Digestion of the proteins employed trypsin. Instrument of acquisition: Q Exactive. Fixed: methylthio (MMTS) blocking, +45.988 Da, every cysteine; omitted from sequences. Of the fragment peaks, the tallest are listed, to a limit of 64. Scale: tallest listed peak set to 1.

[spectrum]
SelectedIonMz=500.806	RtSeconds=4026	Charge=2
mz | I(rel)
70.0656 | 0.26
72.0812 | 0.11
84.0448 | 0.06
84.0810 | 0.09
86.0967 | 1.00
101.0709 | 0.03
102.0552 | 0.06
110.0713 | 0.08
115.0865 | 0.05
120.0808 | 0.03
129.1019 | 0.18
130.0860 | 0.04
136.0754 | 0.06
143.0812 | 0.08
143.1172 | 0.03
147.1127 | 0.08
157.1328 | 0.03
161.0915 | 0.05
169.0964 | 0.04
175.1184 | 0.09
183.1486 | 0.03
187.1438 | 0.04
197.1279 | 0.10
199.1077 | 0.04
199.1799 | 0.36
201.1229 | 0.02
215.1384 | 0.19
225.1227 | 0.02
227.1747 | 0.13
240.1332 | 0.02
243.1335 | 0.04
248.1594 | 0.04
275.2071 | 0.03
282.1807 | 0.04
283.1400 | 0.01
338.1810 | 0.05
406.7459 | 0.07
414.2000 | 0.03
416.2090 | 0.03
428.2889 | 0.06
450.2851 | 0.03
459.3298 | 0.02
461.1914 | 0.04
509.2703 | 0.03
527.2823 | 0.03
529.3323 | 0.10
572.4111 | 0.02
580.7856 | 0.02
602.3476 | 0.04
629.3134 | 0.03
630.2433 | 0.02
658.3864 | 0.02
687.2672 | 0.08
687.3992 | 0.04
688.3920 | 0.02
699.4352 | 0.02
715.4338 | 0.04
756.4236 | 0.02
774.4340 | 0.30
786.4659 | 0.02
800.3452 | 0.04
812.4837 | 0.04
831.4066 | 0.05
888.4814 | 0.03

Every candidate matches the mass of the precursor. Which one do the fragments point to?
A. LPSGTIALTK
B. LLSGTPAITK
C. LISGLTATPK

The answer is LLSGTPAITK, option B.

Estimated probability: 99%
Peak labels:
147.11,y1
248.16,y2
529.33,y5
687.40,y7
774.43,y8
227.17,b2
129.10,y1-H2O
130.09,y1-NH3
756.42,y8-H2O
199.18,a2
169.10,int. PA
187.14,int. IT-CO
197.13,int. IT-H2O
199.11,int. TP
201.12,int. LS
215.14,int. IT
282.18,int. PAI
70.07,imm. P
84.08,imm. K-NH3
86.10,imm. L/I